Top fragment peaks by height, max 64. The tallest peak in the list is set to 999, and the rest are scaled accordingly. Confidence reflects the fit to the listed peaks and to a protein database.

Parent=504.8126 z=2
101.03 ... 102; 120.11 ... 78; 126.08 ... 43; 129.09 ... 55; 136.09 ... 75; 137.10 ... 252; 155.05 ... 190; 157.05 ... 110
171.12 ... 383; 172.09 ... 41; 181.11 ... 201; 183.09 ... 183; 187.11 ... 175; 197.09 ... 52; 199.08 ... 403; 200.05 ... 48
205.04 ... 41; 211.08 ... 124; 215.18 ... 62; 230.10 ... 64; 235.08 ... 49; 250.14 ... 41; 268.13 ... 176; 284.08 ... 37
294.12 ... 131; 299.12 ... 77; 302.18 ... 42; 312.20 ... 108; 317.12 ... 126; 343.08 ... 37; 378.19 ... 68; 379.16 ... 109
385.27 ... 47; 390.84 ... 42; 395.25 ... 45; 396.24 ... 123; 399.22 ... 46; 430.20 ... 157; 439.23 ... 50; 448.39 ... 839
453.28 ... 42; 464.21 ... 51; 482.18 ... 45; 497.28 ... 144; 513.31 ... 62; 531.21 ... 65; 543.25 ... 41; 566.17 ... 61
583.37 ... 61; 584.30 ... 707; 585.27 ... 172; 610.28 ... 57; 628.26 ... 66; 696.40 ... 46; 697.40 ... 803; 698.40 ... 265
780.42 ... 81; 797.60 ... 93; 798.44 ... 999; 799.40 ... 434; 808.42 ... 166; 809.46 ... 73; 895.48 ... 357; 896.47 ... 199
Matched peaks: 155.05: y1 +K[+8.0142], 268.13: y2 +L, 396.24: y3 +Q, 497.28: y4 +T, 584.30: y5 +S, 697.40: y6 +I, 798.44: y7 +T, 895.48: y8 +P, 448.39: y8^2, 211.08: b2 +IP, 312.20: b3 +T, 137.10: y1-H2O, 250.14: y2-H2O, 378.19: y3-H2O, 379.16: y3-NH3, 780.42: y7-H2O, 294.12: b3-H2O, 183.09: a2, 585.27: y5 13C, 698.40: y6 13C, 799.40: y7 13C, 896.47: y8 13C
Suggested sequence: IPTISTQLK[+8.0142]
Conf.: 99%
Mods: a heavy SILAC label on K9; Molecular formula: C39[13C]6H81N9[15N]2O14; Calculated mass: 1007.6106 Da; Precursor error: +0.0 ppm; Intensity explained: 64%; Cleavages seen: 8 of 8; Organism: Homo sapiens; Residues whose order the peaks leave open: none

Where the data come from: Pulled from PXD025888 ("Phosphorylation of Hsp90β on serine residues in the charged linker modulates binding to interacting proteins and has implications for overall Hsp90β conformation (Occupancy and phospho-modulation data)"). Organism(s): Homo sapiens. Instrument: Orbitrap Fusion. Fragment tolerance: 0.5 m/z.